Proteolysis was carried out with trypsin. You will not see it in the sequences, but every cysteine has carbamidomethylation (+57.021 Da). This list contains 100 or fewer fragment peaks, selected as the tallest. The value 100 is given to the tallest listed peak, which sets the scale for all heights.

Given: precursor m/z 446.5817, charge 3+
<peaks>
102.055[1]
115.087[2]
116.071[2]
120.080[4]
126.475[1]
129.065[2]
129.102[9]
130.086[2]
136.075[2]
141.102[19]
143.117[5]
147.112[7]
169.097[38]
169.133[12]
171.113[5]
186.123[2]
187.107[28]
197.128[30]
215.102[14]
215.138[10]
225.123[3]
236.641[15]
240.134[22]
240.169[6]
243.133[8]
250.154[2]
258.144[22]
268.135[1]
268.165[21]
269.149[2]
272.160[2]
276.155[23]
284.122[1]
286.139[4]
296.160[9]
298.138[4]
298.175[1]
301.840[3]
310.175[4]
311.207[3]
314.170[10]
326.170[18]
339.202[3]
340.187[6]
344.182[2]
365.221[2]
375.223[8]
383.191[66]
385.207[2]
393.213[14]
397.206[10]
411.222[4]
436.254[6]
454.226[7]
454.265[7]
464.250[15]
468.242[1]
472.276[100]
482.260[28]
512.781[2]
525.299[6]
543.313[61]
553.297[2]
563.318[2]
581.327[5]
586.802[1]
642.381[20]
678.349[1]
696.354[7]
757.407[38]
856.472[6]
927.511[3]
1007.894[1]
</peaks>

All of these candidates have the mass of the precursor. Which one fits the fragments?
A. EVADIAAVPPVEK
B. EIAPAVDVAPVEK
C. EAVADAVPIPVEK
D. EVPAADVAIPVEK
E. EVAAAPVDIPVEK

EIAPAVDVAPVEK, labeled B.

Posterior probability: 99%
Peaks accounted for:
a1	102.055
y1-H2O	129.102
y1-NH3	130.086
internal AP-CO	141.102
internal AV-CO	143.117
y1	147.112
internal AP	169.097
internal PV-CO	169.133
internal AV	171.113
internal VD-CO	187.107
internal PV	197.128
internal VD	215.102
a2	215.138
b2-H2O	225.123
y4^2	236.641
internal APA	240.134
b2	243.133
y2-H2O	258.144
internal PAV	268.165
y5^2	272.160
y2	276.155
internal AVD	286.139
b3-H2O	296.160
b3	314.170
internal PVE	326.170
internal APAV	339.202
y3	375.223
internal PAVD	383.191
internal AVDV	385.207
b4-H2O	393.213
internal APVE	397.206
b4	411.222
y4-H2O	454.265
b5-H2O	464.250
y4	472.276
b5	482.260
y10^2	512.781
y5-H2O	525.299
y5	543.313
internal PAVDVA	553.297
b6-H2O	563.318
b6	581.327
y6	642.381
b7-H2O	678.349
b7	696.354
y7	757.407
y8	856.472
y9	927.511